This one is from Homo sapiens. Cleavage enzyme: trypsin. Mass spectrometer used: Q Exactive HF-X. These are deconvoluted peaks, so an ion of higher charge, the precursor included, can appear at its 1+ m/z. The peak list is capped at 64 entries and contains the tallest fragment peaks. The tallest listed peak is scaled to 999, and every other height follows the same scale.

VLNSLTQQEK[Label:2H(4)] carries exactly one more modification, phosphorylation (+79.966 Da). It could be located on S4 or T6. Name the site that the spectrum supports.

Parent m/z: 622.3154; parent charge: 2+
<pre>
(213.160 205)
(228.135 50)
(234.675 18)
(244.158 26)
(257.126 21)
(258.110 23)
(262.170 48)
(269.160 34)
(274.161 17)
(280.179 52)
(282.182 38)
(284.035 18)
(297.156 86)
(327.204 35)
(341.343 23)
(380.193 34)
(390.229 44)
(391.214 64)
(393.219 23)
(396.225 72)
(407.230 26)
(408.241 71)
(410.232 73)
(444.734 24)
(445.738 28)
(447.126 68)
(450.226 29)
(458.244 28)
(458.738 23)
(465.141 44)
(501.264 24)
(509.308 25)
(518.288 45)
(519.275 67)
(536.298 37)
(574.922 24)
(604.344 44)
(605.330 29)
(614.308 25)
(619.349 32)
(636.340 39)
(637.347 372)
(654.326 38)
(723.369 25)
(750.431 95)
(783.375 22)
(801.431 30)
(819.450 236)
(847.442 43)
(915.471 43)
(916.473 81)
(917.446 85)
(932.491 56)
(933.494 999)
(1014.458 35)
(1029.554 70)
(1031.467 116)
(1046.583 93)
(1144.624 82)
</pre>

The site is S4: VLNS[Phospho]LTQQEK[Label:2H(4)]. Ion evidence (y5 at 637.347 and y6 at 750.431) fits S4, not T6.

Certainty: confident, 99%
Ions assigned: 280.179 = y2, 408.241 = y3, 536.298 = y4, 637.347 = y5, 750.431 = y6, 1031.467 = y8, 213.160 = b2, 327.204 = b3, 262.170 = y2-H2O, 390.229 = y3-H2O, 391.214 = y3-NH3, 518.288 = y4-H2O, 519.275 = y4-NH3, 819.450 = y7-H3PO4, 410.232 = y7-H3PO4^2, 933.494 = y8-H3PO4, 1046.583 = y9-H3PO4, 396.225 = b4-H3PO4, 509.308 = b5-H3PO4, 228.135 = internal LN, 257.126 = internal QQ, 258.110 = internal QE